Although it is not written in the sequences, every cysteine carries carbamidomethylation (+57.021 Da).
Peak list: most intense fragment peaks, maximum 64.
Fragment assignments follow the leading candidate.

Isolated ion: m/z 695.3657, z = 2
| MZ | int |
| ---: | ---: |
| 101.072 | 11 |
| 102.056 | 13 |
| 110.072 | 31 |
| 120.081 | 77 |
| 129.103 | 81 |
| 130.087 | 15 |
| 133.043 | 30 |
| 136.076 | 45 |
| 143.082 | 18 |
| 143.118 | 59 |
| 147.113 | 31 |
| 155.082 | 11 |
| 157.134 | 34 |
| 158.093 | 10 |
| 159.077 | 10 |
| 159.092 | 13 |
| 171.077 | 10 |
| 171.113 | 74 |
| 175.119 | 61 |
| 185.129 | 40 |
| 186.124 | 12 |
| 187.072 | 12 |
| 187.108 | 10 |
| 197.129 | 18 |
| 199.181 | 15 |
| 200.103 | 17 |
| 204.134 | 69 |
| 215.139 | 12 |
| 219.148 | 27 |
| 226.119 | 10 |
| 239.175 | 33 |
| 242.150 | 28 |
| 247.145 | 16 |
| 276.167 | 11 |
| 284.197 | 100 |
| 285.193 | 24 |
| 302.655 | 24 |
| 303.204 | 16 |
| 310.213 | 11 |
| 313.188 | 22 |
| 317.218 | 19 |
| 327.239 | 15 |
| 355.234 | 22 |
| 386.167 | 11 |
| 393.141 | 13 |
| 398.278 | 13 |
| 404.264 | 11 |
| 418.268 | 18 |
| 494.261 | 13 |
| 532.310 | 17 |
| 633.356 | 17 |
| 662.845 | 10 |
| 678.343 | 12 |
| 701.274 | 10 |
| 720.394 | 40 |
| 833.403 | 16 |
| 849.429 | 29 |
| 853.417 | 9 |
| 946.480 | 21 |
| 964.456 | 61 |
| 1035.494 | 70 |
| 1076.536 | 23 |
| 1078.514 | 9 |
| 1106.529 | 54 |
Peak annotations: 147.113: y1 | 204.134: y2 | 317.218: y3 | 418.268: y4 | 532.310: y5 | 633.356: y6 | 720.394: y7 | 849.429: y8 | 964.456: y9 | 1035.494: y10 | 1106.529: y11 | 171.113: b2 | 284.197: b3 | 355.234: b4 | 129.103: y1-H2O | 130.087: y1-NH3 | 186.124: y2-H2O | 187.108: y2-NH3 | 143.118: a2 | 327.239: a4 | 143.082: internal AA | 157.134: internal LA-CO | 159.077: internal AD-CO | 185.129: internal LA | 187.072: internal AD | 197.129: internal TI-H2O | 215.139: internal TI | 102.056: imm E
Best match: GLLAADESTNTIGK - 99%
Mods: none
Chemical formula: C58H100N16O23
Precursor mass error: +1.5 ppm
Explained intensity: 57%
Residues the ladder does not order: G1-L2

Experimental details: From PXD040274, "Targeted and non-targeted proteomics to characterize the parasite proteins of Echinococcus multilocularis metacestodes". Sample organism: Echinococcus multilocularis. Conditions of this sample: material: metacestode vesicle tissue; method: nanoLC C18, Q Exactive, data-dependent label-free. Digest: trypsin. Peptide fragmentation: HCD.